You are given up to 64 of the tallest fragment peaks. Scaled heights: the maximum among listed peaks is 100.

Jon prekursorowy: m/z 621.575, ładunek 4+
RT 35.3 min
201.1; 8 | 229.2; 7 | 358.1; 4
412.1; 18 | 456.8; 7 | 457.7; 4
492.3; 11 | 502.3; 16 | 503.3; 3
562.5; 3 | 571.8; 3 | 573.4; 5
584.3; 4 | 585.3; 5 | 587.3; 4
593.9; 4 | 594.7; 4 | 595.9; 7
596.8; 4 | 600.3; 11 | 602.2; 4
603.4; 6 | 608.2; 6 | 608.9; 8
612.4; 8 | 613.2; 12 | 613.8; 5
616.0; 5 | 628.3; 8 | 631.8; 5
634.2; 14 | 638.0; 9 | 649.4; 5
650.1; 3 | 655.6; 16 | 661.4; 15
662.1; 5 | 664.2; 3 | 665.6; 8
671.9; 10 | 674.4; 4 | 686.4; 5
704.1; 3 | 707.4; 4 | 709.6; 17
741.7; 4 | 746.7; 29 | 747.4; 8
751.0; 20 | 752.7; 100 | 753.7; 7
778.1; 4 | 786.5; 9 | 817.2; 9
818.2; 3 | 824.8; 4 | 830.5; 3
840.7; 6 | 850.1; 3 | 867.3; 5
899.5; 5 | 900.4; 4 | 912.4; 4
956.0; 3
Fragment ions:
m/z 502.3: y_5
m/z 573.4: y_6 +A
m/z 686.4: y_7 +I
m/z 707.4: y_14(2+)
m/z 751.0: y_15(2+) +S
m/z 786.5: y_16(2+) +A
m/z 628.3: b_6
m/z 912.4: b_9 +GNL
m/z 600.3: a_6
m/z 503.3: y_5 isotope
Ranked matches: {"VDGQEVGNLASSDQVQAVIAGAINK": "90%"}
Formula: C104H175N31O39 | Bonds covered: 7 of 24 | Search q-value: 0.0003 | Protein match: Peptidoglycan DD-metalloendopeptidase family protein (B2M23_13030, A0AAC9W375) | Taxon: Eubacterium limosum | Observed mass: 2482.271 Da

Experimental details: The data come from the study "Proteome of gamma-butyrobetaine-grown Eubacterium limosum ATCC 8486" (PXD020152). Species: Eubacterium limosum. The sample: strain: ATCC 8486; genome: CP019962.1; material: cells; treatment: gamma-butyrobetaine as growth substrate; dose: 50 mM; medium: defined anaerobic low salt medium. Proteolysis was carried out with trypsin. Source instrument: Orbitrap Fusion. The fragment scans are low resolution (about ±0.5 m/z).